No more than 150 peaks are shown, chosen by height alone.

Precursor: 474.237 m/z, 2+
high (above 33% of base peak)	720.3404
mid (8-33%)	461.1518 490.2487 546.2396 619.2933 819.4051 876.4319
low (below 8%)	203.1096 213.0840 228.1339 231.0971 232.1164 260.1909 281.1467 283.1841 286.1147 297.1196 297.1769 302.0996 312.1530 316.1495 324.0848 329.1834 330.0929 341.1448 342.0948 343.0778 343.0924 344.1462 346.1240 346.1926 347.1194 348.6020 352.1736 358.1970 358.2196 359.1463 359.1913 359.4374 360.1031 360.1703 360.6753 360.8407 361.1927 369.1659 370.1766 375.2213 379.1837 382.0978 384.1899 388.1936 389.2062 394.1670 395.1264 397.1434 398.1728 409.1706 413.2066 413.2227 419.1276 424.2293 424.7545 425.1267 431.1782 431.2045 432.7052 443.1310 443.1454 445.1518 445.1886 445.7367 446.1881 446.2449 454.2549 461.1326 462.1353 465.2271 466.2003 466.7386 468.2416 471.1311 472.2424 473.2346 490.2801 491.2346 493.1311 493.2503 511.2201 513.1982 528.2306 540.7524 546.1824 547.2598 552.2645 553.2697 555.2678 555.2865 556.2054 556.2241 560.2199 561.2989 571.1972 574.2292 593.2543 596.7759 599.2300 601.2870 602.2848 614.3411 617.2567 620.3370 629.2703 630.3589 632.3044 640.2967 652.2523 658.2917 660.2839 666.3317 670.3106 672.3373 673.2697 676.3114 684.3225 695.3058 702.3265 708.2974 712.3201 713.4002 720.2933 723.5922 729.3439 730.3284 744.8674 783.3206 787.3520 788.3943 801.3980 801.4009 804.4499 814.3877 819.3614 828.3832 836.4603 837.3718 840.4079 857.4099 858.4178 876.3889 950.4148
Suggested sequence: AGVTEDDLK
Est. probability: 99%
Molecular formula: C39H66N10O17
Matched intensity: 62%
From protein: Pyruvate dehydrogenase E1 component subunit alpha (pdhA, A0A0H3C8U6)
Location: 297-305
Protein's organism: Caulobacter vibrioides
Ion assignments: 720.3404 [y6]; 619.2933 [y5]; 876.4319 [y8]; 819.4051 [y7]; 461.1518 [internal-TEDD]; 490.2487 [y4]; 375.2213 [y3]; 702.3265 [y6-H2O]; 858.4178 [y8-H2O]; 346.1240 [internal-TED]; 465.2271 [prec-H2O^2+]; 601.2870 [y5-H2O]; 801.3980 [y7-H2O]; 472.2424 [y4-H2O]; 329.1834 [b4]; 342.0948 [internal-EDD-H2O]; 358.1970 [y3-NH3]; 231.0971 [internal-TE]; 360.1031 [internal-EDD]; 344.1462 [internal-DDL]; 228.1339 [b3]

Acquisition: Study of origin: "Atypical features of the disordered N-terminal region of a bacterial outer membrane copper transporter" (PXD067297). The sample originates from Caulobacter vibrioides NA1000. Digestion: trypsin. Measured on timsTOF Pro.